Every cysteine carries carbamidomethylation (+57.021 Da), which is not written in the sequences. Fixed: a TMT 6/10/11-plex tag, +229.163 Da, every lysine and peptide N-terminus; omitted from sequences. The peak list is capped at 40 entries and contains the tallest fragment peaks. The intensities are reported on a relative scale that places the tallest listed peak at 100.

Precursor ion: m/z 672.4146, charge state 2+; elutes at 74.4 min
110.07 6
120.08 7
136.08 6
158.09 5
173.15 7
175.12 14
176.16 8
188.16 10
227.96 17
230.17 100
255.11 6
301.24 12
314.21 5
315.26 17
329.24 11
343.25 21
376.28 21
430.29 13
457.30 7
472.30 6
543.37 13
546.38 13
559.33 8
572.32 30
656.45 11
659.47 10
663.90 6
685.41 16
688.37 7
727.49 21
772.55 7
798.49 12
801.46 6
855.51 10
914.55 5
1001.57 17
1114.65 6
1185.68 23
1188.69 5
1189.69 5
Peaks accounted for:
175.12 y1
688.37 y7
801.46 y8
914.55 y9
1001.57 y10
343.25 b1
430.29 b2
543.37 b3
656.45 b4
727.49 b5
158.09 y1-NH3
315.26 a1
663.90 precursor-NH3^2+
314.21 SII internal
230.17 tag ion
Hits:
1) LSIIAVATGNR, 99%
Elemental formula: C56[13C]4H107N16[15N]O17
Mass error: +0.8 ppm
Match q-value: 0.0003
Protein match: Ribosome biogenesis protein BOP1 homolog (CG5033, Q7K0Y1)
Species: Drosophila melanogaster
Measured neutral mass: 1342.815 Da

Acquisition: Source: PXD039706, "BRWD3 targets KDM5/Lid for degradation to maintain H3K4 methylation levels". Sample: Drosophila melanogaster. The sample: material: embryos; time: 18-24 h after egg laying; extract: anti-HA immunoprecipitation; mixed conditions: BRWD3-HA IP and Oregon-R control IP, 3 replicates each. Cleaved with trypsin. Acquisition details: instrument Orbitrap Fusion, fragmentation HCD.